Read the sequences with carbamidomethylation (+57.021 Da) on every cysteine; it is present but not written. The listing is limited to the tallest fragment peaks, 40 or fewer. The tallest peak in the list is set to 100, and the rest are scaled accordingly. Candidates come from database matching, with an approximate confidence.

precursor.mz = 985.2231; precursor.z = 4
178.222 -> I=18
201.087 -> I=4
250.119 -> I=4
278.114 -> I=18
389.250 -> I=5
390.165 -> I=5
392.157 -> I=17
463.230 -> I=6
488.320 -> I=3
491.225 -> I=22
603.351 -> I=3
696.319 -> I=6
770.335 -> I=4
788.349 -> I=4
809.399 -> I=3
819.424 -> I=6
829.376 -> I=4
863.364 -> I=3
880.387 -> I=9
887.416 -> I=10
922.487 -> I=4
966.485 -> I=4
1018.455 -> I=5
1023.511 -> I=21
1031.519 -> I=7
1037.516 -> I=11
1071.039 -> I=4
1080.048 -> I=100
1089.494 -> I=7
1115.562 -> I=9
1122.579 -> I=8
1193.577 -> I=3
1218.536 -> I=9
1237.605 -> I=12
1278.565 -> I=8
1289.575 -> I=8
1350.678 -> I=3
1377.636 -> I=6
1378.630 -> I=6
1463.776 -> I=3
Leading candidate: NYNVPYEPDSVVMAEAPPGVETDLIDVGFTDDVK[GG]K, 98%
Mass error: +0.4 ppm; Explained intensity: 76%; Backbone bonds with an ion: 19 of 34; Protein: IST1 homolog (IST1, P53990); Measured neutral mass: 3936.863 Da
Labelled peaks:
178.222 -> I=18 "?"
201.087 -> I=4 "AE internal"
250.119 -> I=4 "a2"
278.114 -> I=18 "b2"
389.250 -> I=5 "y2"
390.165 -> I=5 "PYE internal"
392.157 -> I=17 "b3"
463.230 -> I=6 "a4"
488.320 -> I=3 "y3"
491.225 -> I=22 "b4"
603.351 -> I=3 "y4"
696.319 -> I=6 "?"
770.335 -> I=4 "?"
788.349 -> I=4 "?"
809.399 -> I=3 "?"
819.424 -> I=6 "y6"
829.376 -> I=4 "?"
863.364 -> I=3 "b7-NH3"
880.387 -> I=9 "b7"
887.416 -> I=10 "?"
922.487 -> I=4 "?"
966.485 -> I=4 "y7"
1018.455 -> I=5 "?"
1023.511 -> I=21 "y8"
1031.519 -> I=7 "y18++"
1037.516 -> I=11 "?"
1071.039 -> I=4 "y19-H2O++"
1080.048 -> I=100 "y19++"
1089.494 -> I=7 "?"
1115.562 -> I=9 "y20++"
1122.579 -> I=8 "y9"
1193.577 -> I=3 "?"
1218.536 -> I=9 "?"
1237.605 -> I=12 "y10"
1278.565 -> I=8 "b11"
1289.575 -> I=8 "?"
1350.678 -> I=3 "y11"
1377.636 -> I=6 "b12"
1378.630 -> I=6 "b12 13C"
1463.776 -> I=3 "y12"

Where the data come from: Taxon: Homo sapiens. Conditions of this sample: strain: HEK293T; material: cells; extract: K-ε-GG ubiquitin remnant peptide enrichment. Proteolysis was carried out with trypsin. Peptides were fragmented with HCD and the spectra were recorded on Orbitrap Fusion Lumos.